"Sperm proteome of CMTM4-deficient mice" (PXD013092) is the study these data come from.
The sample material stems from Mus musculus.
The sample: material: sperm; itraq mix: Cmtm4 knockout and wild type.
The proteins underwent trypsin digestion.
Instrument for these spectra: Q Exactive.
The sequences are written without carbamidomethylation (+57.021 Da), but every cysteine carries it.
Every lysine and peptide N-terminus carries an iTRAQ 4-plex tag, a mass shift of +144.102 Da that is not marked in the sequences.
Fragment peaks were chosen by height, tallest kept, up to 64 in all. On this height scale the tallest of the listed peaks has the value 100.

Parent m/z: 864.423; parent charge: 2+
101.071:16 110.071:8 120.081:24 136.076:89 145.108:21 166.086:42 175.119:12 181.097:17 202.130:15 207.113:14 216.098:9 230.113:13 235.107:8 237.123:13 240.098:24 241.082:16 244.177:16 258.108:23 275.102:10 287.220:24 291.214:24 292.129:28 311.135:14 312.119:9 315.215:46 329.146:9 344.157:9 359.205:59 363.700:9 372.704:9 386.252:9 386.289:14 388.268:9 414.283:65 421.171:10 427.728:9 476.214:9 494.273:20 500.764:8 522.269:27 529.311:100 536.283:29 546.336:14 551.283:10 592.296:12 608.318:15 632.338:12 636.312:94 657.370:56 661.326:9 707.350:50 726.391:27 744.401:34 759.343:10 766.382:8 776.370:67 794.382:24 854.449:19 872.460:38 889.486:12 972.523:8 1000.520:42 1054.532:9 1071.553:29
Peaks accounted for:
166.086 y1
237.123 y2
202.130 b1
315.215 b2
414.283 b3
529.311 b4
657.370 b5
744.401 b6
872.460 b7
1000.520 b8
1071.553 b9
476.214 y4-H2O
726.391 b6-H2O
854.449 b7-H2O
1054.532 b9-NH3
287.220 a2
386.289 a3
972.523 a8
207.113 internal AY-CO
216.098 internal QS
230.113 internal QE-CO
235.107 internal AY
240.098 internal QE-H2O
258.108 internal QE
292.129 internal YQ
311.135 internal QEA-H2O
329.146 internal QEA
344.157 internal QSQ
421.171 internal YQE
101.071 immonium Q
120.081 immonium F
136.076 immonium Y
145.108 tag ion
First choice: GIVDQSQQAYQEAF
ID confidence: 0.99
Alternative assignments: none
Modifications: only the fixed ones
Elemental formula: C73[13C]3H114N19[15N]O26
Share of listed intensity explained: 58%
Backbone bonds with an ion: 11 of 13
Organism: Mus musculus
Precursor neutral mass: 1726.831 Da
Residues whose order the peaks leave open: Y10-E12